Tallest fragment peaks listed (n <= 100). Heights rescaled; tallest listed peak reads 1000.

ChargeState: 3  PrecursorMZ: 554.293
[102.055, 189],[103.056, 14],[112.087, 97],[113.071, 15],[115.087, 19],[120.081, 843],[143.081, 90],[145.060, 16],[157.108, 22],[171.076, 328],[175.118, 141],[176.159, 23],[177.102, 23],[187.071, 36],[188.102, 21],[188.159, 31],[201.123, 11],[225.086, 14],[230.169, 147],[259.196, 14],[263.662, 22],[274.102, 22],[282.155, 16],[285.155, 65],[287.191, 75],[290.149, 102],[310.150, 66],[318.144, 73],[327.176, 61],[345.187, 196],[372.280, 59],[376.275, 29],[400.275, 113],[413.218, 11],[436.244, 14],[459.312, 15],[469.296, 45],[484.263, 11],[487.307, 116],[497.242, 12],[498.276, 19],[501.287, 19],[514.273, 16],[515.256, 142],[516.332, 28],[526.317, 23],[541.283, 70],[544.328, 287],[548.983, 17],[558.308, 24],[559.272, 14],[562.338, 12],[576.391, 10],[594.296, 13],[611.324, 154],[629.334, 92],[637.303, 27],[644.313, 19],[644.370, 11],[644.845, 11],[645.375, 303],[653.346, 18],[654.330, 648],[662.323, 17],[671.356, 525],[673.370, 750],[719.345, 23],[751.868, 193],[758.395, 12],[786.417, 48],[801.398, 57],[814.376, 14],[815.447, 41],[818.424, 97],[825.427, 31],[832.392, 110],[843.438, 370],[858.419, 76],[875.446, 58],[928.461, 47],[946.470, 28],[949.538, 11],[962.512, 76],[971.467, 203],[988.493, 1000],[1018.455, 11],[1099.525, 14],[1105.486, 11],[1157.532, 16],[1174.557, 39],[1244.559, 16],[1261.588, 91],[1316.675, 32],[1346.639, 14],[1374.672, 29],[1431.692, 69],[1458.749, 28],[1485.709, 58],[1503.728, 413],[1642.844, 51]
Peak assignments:
- y1 +R, 175.118
- y3 +P[Oxidation]G, 345.187
- y4 +R, 501.287
- y5 +G, 558.308
- y6 +P[Oxidation], 671.356
- y7 +F, 818.424
- y8 +G, 875.446
- y9 +P[Oxidation], 988.493
- y10 2+ +E, 559.272
- y11 +G, 1174.557
- y12 +S, 1261.588
- y13 +L, 1374.672
- b1 +[TMT6plex]-G, 287.191
- b2 +L, 400.275
- b3 +S, 487.307
- b4 +G, 544.328
- b5 +E, 673.370
- b6 +P[Oxidation], 786.417
- b7 +G, 843.438
- b11, 1316.675
- y1-H2O, 157.108
- y3-H2O, 327.176
- y4-NH3, 484.263
- y5-NH3, 541.283
- y6-NH3, 654.330
- y7-NH3, 801.398
- y8-NH3, 858.419
- y9-NH3, 971.467
- y10-H2O, 1099.525
- y11-NH3, 1157.532
- y12-NH3, 1244.559
- b3-H2O, 469.296
- b4-H2O, 526.317
- b7-H2O, 825.427
- a1, 259.196
- a2, 372.280
- a3, 459.312
- a4, 516.332
- a5, 645.375
- a7, 815.447
- int. P[Oxidation]G-CO, 143.081
- int. SG, 145.060
- int. P[Oxidation]G, 171.076
- int. GE, 187.071
- int. LS, 201.123
- int. SGE, 274.102
- int. P[Oxidation]GF, 318.144
- int. P[Oxidation]GRP[Oxidation]G, 497.242
- int. P[Oxidation]GFP[Oxidation]GR, 644.313
- Imm-E, 102.055
- Imm-R-NH3, 112.087
- Imm-F, 120.081
- cleaved tag, 230.169
Assignment: [TMT6plex]-GLSGEP[Oxidation]GFP[Oxidation]GRP[Oxidation]GR
Conf.: moderate, 75%
Observed mass: 1659.857 Da

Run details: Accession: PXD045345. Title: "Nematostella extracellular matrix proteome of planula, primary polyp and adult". The sample material stems from Nematostella vectensis. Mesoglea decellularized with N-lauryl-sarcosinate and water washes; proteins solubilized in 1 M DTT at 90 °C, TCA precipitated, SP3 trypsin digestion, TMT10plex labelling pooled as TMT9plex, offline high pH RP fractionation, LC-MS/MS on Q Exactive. The sample: material: decellularized mesoglea (extracellular matrix). Proteolysis was carried out with trypsin. The measurements were made on Q Exactive.